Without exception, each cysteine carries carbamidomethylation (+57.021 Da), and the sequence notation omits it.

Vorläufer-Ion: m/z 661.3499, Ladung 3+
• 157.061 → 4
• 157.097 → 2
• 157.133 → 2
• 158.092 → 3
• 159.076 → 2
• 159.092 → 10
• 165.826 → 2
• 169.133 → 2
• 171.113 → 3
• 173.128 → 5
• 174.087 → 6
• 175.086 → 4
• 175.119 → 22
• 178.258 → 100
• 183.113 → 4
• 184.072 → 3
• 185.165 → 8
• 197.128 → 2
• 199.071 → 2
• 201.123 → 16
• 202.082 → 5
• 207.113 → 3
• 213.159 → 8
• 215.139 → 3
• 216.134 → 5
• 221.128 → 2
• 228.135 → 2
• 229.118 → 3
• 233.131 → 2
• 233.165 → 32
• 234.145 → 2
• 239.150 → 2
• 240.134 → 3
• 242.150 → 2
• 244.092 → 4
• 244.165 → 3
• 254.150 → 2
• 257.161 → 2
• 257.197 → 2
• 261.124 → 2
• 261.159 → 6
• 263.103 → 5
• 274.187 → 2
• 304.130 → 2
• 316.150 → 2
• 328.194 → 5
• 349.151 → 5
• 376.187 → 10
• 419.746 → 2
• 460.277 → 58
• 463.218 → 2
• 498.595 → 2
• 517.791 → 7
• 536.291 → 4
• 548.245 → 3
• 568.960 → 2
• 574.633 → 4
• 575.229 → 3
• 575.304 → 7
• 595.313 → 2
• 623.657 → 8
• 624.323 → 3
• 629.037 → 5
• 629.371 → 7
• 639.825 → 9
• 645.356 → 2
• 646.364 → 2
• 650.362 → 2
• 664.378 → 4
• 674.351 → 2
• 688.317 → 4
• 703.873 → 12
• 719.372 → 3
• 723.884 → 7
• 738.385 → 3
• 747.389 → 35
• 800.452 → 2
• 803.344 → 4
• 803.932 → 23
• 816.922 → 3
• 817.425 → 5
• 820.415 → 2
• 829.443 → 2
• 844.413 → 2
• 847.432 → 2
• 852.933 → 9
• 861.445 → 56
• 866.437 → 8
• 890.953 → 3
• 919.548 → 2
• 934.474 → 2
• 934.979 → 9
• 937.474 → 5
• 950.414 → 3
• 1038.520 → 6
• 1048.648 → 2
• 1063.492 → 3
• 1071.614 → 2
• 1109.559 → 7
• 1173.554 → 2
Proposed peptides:
1) LFN[Deamidated]LSKEDDVRQYVVR 0.99
Modifications: deamidation on N3
Molecular formula: C88H140N24O28
Monoisotopic mass: 1981.0269 Da
Intensity explained: 54%
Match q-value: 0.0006
Source protein: Small ribosomal subunit protein eS6 (RPS6, P62753)
Species: Homo sapiens
Ions assigned: 158.092 (y(1)-NH3), 173.128 (internal-LS-CO), 175.119 (y(1)), 183.113 (internal-LS-H2O), 201.123 (internal-LS), 216.134 (internal-SK), 229.118 (internal-N[Deamidated]L), 233.165 (a(2)), 257.161 (y(2)-NH3), 261.159 (b(2)), 263.103 (internal-FN[Deamidated]), 274.187 (y(2)), 316.150 (internal-N[Deamidated]LS), 376.187 (b(3)), 460.277 (y(7)++), 463.218 (internal-FN[Deamidated]LS), 517.791 (y(8)++), 536.291 (y(13)+++), 574.633 (y(14)+++), 575.304 (y(9)++), 623.657 (y(15)+++), 639.825 (y(10)++), 664.378 (y(5)), 703.873 (y(11)++), 738.385 (y(12)-H2O++), 747.389 (y(12)++), 803.932 (y(13)++), 852.933 (y(14)-NH3++), 861.445 (y(14)++), 919.548 (y(7)), 934.979 (y(15)++), 1063.492 (b(9))

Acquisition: The sample was obtained from Homo sapiens. Sample details: strain: HEK293T expressing RUNX1-Clu-Myc; genotype: overexpression of RUNX1-Clu-Myc; treatment: MG132 then Lanatoside C; dose: MG132 5 µM; time: MG132 1 h, then Lanatoside C 6 h. Proteolytic enzyme: trypsin. Instrument: Orbitrap Fusion Lumos; fragmentation: HCD.